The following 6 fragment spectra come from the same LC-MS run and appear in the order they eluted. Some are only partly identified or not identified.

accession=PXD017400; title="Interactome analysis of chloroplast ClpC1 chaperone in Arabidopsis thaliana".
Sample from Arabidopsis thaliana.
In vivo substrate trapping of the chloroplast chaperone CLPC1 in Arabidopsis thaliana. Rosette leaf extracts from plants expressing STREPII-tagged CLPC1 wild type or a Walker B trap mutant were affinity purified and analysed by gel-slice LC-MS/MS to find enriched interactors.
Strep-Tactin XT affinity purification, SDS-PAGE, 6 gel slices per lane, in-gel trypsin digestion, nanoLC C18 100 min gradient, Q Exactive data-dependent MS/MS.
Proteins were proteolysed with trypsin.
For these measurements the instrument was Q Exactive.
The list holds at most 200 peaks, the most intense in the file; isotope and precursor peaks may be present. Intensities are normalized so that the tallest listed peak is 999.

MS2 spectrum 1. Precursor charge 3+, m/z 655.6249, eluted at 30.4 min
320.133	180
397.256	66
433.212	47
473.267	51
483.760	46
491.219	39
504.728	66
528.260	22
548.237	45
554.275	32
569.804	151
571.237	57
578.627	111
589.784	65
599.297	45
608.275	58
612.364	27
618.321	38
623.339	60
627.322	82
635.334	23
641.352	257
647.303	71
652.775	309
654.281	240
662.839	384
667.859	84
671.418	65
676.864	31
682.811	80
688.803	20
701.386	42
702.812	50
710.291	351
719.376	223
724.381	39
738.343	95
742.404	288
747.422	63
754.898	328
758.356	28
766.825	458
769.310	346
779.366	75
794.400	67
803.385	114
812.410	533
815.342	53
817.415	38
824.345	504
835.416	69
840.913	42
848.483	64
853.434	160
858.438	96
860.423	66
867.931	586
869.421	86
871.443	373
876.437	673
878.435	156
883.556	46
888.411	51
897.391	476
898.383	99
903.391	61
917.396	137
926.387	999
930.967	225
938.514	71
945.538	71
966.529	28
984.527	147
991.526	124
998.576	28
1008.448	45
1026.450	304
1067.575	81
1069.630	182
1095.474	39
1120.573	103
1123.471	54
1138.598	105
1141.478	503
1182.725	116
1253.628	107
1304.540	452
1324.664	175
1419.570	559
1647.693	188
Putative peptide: IGFDLDYDEKDS[+27.9949]SYNR (confidence 40%); IGFDLDYDEKDSS[+27.9949]YNR (confidence 40%)
Too few site-determining ions to place the modification firmly.
Observed mass: 1963.853 Da
Fragment assignments (best match): 769.310 is y6; 897.391 is y7; 1026.450 is y8; 1141.478 is y9; 571.237 is y9++; 1304.540 is y10; 652.775 is y10++; 1419.570 is y11; 710.291 is y11++; 766.825 is y12++; 1647.693 is y13; 824.345 is y13++; 926.387 is y15++; 433.212 is b4; 1008.448 is y8-H2O; 504.728 is y8-H2O++; 1123.471 is y9-H2O; 815.342 is y13-H2O++; 917.396 is y15-H2O++; 589.784 is b10-H2O++

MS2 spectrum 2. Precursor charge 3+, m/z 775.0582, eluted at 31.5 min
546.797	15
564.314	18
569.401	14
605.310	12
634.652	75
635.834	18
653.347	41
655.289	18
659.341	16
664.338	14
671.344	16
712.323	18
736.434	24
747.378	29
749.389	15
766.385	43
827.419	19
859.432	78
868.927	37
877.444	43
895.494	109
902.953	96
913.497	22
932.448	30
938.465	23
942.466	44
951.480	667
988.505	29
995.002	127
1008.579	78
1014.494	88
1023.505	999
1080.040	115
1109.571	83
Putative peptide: YLGSPSSNSLRGDQLSAEVWR isolated at M+1 (confidence 90%)
PTMs: none | Formula: C100H156N30O34 | Calculated mass: 2321.1400 Da | Bonds covered: 8 of 20 | Observed mass: 2322.153 Da (M+1 peak)
Fragment assignments: 747.378 is y6; 988.505 is y8; 859.432 is y15++; 902.953 is y16++; 951.480 is y17++; 995.002 is y18++; 1023.505 is y19++; 1080.040 is y20++; 942.466 is y17-H2O++; 1014.494 is y19-H2O++

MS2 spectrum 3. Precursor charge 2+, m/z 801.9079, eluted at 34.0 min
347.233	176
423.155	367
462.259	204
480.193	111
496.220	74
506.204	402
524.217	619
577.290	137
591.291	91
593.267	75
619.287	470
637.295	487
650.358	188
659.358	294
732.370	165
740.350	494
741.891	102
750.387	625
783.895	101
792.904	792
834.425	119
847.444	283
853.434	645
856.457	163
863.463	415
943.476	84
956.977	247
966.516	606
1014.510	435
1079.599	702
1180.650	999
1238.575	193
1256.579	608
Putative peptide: [+27.9949]-EQHTLIIYDDLSK (confidence 80%)
Observed mass: 1601.801 Da
Fragment assignments: 347.233 is y3; 462.259 is y4; 577.290 is y5; 740.350 is y6; 853.434 is y7; 966.516 is y8; 1079.599 is y9; 1180.650 is y10; 659.358 is y11++; 524.217 is b4; 637.295 is b5; 750.387 is b6; 863.463 is b7; 1256.579 is b10; 650.358 is y11-H2O++; 506.204 is b4-H2O; 619.287 is b5-H2O; 732.370 is b6-H2O; 1238.575 is b10-H2O; 496.220 is a4; 792.904 is p-H2O++

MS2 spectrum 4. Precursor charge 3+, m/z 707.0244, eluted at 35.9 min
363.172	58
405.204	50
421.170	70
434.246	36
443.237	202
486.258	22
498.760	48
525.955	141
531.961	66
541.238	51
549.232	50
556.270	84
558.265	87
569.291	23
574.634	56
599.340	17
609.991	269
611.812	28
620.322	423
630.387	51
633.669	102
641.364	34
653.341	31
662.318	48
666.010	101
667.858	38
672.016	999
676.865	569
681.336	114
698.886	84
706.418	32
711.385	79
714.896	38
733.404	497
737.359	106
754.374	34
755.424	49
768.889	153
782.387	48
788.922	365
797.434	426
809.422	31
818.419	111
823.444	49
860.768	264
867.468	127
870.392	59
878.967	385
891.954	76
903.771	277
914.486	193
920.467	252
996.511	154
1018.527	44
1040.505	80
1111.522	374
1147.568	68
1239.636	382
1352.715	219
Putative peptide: none found
Observed mass: 2118.051 Da

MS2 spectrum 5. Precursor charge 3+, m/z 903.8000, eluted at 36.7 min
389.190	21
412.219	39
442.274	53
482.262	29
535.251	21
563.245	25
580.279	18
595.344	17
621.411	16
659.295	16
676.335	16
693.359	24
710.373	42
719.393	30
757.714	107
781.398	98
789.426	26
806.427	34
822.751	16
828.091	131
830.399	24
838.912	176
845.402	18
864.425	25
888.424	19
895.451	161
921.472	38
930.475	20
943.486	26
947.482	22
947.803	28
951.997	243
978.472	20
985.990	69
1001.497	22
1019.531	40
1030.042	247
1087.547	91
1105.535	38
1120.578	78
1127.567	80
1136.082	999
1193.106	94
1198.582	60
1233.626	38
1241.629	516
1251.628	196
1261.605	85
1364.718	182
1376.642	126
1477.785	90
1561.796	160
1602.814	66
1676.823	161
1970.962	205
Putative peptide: NLPNPDGVLIN[+0.9840]GRGWGGNTFTVQPGK (confidence 90%)
PTMs: deamidation on N11 | Formula: C120H185N35O37 | Calculated mass: 2708.3671 Da | Bonds covered: 9 of 25 | Observed mass: 2708.378 Da
Fragment assignments: 1561.796 is y15; 781.398 is y15++; 1676.823 is y16; 838.912 is y16++; 895.451 is y17++; 951.997 is y18++; 1030.042 is y20++; 1087.547 is y21++; 1136.082 is y22++; 1193.106 is y23++; 1241.629 is y24++; 828.091 is y24+++; 412.219 is y4-NH3; 830.399 is y16-NH3++; 943.486 is y18-NH3++; 1127.567 is y22-NH3++; 482.262 is int PDGVL; 595.344 is int PDGVLI

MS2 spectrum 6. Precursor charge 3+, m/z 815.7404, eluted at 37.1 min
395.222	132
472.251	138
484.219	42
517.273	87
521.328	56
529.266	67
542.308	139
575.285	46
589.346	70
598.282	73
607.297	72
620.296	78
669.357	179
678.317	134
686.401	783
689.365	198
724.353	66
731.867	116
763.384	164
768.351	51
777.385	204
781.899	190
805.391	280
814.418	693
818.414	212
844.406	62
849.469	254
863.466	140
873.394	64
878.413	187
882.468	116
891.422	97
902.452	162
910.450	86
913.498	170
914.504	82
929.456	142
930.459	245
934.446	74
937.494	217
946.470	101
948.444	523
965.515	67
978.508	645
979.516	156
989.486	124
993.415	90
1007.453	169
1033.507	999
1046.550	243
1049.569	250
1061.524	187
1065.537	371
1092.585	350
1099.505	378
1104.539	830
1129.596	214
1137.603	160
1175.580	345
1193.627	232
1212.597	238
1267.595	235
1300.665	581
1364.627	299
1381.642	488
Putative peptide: FTKDDAVGGGINYASQEFFFTK isolated at M+3 (confidence 90%)
PTMs: none | Formula: C113H160N26O35 | Calculated mass: 2441.1539 Da | Bonds covered: 13 of 21 | Observed mass: 2444.199 Da (M+3 peak)
Fragment assignments: 395.222 is y3; 542.308 is y4; 689.365 is y5; 818.414 is y6; 946.470 is y7; 1033.507 is y8; 1104.539 is y9; 1267.595 is y10; 1381.642 is y11; 678.317 is b6; 777.385 is b7; 891.422 is b9; 948.444 is b10; 1061.524 is b11; 1175.580 is b12; 929.456 is y7-NH3; 1364.627 is y11-NH3; 873.394 is b9-H2O; 930.459 is y7-NH3 isotope